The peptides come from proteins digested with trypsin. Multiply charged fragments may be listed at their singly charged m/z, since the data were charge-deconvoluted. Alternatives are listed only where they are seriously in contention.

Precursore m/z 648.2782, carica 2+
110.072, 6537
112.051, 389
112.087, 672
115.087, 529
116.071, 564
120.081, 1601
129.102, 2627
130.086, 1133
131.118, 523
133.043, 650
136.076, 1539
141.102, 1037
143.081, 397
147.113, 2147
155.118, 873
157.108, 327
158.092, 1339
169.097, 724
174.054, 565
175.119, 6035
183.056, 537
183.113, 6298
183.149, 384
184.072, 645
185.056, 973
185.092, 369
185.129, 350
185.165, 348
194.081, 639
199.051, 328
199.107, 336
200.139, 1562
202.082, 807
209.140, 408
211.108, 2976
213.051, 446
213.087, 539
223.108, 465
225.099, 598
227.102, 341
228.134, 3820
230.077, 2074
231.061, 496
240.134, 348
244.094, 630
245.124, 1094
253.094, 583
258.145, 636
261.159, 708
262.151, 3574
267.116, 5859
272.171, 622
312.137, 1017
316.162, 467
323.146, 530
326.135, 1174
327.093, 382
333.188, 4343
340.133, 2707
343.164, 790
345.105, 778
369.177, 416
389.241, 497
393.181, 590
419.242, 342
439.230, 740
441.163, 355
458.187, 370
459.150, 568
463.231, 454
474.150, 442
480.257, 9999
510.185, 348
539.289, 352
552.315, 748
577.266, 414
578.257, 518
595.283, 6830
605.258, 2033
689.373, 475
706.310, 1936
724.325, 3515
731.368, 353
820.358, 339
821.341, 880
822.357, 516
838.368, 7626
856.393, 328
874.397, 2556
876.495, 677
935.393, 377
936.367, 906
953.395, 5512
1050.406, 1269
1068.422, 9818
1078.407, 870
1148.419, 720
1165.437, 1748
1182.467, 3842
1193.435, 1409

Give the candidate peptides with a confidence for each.
LNDDNEDFASR (prob. 99%)

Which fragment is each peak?
480.257 -> y4, 1068.422 -> y9, 838.368 -> y7, 595.283 -> y5, 175.119 -> y1, 953.395 -> y8, 333.188 -> y3, 1182.467 -> y10, 228.134 -> b2, 262.151 -> y2, 724.325 -> y6, 211.108 -> b2-17, 230.077 -> int. ND, 706.310 -> y6-18, 1165.437 -> y10-17, 120.081 -> imm(F), 200.139 -> a2, 158.092 -> y1-17, 1050.406 -> y9-18, 326.135 -> b3-17, 245.124 -> y2-17, 936.367 -> y8-17, 821.341 -> y7-17, 202.082 -> int. ND-28, 343.164 -> b3, 345.105 -> int. NDD, 112.087 -> imm(R-17), 244.094 -> int. NE, 459.150 -> int. NDDN, 578.257 -> y5-17, 231.061 -> int. DD, 316.162 -> y3-17, 463.231 -> y4-17, 474.150 -> int. DDNE, 935.393 -> y8-18, 458.187 -> b4, 441.163 -> b4-17, 820.358 -> y7-18, 157.108 -> y1-18

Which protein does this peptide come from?
Solute carrier family 12 member 8 (LOC118279008, A0A2H1X207, Spodoptera frugiperda), residues 635 to 645; number of other genes with the same peptide: 1.

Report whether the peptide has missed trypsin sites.
Zero missed sites.

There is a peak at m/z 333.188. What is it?
Peak m/z 333.188 -> y3: the last 3 residues (ASR), charge 1+.

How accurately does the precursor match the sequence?
Error -0.6 ppm vs. calculated m/z 648.2786.